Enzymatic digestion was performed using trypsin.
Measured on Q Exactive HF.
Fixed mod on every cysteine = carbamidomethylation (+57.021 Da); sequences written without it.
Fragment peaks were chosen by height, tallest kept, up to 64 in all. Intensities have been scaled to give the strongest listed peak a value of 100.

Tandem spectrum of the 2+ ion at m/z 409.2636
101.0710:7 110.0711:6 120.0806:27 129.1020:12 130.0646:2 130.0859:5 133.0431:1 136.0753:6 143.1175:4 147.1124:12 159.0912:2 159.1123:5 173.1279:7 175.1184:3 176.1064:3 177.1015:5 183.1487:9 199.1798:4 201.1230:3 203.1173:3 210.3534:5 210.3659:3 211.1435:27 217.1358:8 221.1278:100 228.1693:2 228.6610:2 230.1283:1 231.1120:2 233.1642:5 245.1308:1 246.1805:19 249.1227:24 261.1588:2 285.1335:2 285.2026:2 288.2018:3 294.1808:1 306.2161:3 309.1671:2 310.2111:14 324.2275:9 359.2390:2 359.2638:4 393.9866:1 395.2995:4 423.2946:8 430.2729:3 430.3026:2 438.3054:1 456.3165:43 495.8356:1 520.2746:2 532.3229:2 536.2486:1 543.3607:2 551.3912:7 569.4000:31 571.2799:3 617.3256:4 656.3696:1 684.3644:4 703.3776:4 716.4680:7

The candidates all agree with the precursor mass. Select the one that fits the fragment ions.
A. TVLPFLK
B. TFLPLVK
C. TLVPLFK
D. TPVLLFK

Option: B; peptide: TFLPLVK. Matched b and y fragment ions: 3 for A, 9 for B, 3 for C and 4 for D.

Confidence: near certain
Explained peaks: a2 at 221.1278; y4 at 456.3165; y5 at 569.4000; F immonium at 120.0806; LP internal at 211.1435; b2 at 249.1227; y2 at 246.1805; PLV internal at 310.2111; y1-H2O at 129.1020; y1 at 147.1124; LP-CO internal at 183.1487; LPL internal at 324.2275; LPLV internal at 423.2946; y6 at 716.4680; y1-NH3 at 130.0859; FL-CO internal at 233.1642; y3 at 359.2638; y4 2+ at 228.6610; b2-H2O at 231.1120; y5 2+ at 285.2026; FL internal at 261.1588; y2-H2O at 228.1693; y4-H2O at 438.3054